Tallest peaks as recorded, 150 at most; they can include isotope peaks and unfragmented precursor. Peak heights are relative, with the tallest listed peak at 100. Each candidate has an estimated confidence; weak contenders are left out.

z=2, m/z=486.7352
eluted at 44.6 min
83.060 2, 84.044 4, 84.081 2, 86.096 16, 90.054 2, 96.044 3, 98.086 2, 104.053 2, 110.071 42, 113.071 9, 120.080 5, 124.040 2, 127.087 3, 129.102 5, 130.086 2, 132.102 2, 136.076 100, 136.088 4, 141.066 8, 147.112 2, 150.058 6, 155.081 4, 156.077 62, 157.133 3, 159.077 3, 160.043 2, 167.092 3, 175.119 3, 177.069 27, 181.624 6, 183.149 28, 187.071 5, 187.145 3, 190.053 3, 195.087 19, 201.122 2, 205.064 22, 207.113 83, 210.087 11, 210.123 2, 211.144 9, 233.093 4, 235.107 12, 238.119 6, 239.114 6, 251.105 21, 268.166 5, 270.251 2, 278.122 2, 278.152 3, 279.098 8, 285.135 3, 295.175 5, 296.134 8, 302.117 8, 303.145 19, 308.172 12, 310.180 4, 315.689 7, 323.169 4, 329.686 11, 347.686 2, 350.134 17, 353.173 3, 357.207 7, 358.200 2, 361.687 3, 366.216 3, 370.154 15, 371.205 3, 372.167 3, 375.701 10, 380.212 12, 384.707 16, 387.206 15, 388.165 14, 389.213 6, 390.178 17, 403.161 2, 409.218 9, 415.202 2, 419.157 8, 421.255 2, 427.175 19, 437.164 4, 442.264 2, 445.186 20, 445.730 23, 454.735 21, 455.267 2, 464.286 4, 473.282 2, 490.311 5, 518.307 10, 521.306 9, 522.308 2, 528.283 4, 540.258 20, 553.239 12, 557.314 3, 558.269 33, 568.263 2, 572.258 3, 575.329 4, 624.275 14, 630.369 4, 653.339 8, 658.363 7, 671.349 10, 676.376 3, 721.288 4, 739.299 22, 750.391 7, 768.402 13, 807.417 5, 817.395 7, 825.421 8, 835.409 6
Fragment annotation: imm L/I at 86.096; imm M at 104.053; imm H at 110.071; b2-CH4SO at 141.066; y1 at 150.058; a2 at 177.069; b2 at 205.064; y2-H2O at 233.093; b3-CH4SO at 238.119; y2 at 251.105; int GPI at 268.166; int GHT-H2O at 278.122; int GHT at 296.134; b3 at 302.117; int LGH at 308.172; b7(2+) at 361.687; y3-H2O at 370.154; y7-H2O(2+) at 375.701; y7(2+) at 384.707; a4 at 387.206; y3 at 388.165; int LGHT at 409.218; b4 at 415.202; int ILGH at 421.255; y4-H2O at 427.175; y4 at 445.186; p-CH4SO(2+) at 454.735; b5-CH4SO at 464.286; int PILGH at 518.307; b6-CH4SO at 521.306; b6-CH4SO 13C at 522.308; b5 at 528.283; y5-H2O at 540.258; y5 at 558.269; y6-H2O at 653.339; b7-CH4SO at 658.363; y6 at 671.349; y7-H2O at 750.391; y7 at 768.402; y8-H2O at 807.417; y8 at 825.421
Top hit: M(+15.99)GPILGHTM [almost certain, 99%]
Modifications: oxidation on M1
Molecular formula: C41H69N11O12S2
Precursor mass error: -1.0 ppm
Intensity explained: 41%
Species: Arabidopsis thaliana
Neutral mass: 971.456 Da
Peptide ends: one end was not made by the enzyme
Stretches of unproven order: none

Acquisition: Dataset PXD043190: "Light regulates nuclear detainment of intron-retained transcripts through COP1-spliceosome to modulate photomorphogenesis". The sample originates from Arabidopsis thaliana. The sample: genotype: DCS3 overexpression (HA tag); treatment: immunoprecipitation bait DCS3 (HA tag). The peptides result from digestion with trypsin. Acquired on Orbitrap Fusion with HCD.